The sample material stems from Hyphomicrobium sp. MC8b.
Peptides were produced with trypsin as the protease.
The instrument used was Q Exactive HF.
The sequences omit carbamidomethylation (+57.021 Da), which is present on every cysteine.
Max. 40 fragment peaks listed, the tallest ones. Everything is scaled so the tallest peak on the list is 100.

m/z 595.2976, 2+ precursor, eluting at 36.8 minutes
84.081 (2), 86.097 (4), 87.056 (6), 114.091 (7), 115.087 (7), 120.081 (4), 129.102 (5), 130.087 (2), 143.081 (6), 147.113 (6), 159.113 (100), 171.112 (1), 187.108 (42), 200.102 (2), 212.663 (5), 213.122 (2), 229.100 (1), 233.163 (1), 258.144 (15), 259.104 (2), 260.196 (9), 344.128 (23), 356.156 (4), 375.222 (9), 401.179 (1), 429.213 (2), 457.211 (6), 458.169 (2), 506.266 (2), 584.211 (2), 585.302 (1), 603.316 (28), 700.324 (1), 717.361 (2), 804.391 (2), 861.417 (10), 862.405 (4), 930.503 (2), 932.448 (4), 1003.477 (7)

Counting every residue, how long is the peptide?
A total of 12 residues.

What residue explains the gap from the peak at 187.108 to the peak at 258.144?
Observed 71.036, residue mass 71.037, matched to alanine (A).

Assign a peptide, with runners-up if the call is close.
SVAAGSNPMDLK
Conf.: 0.99

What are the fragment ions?
* 84.081 = imm K-NH3
* 86.097 = imm L/I
* 87.056 = imm N
* 115.087 = internal AA-CO
* 129.102 = y1-H2O
* 130.087 = y1-NH3
* 143.081 = internal AA
* 147.113 = y1
* 159.113 = a2
* 171.112 = internal VA
* 187.108 = b2
* 200.102 = internal AAG
* 229.100 = internal PM
* 258.144 = b3
* 259.104 = internal GSN
* 260.196 = y2
* 344.128 = internal PMD
* 356.156 = internal GSNP
* 375.222 = y3
* 457.211 = internal PMDL
* 458.169 = internal NPMD
* 506.266 = y4
* 585.302 = y5-H2O
* 603.316 = y5
* 700.324 = y6-NH3
* 717.361 = y6
* 804.391 = y7
* 861.417 = y8
* 932.448 = y9
* 1003.477 = y10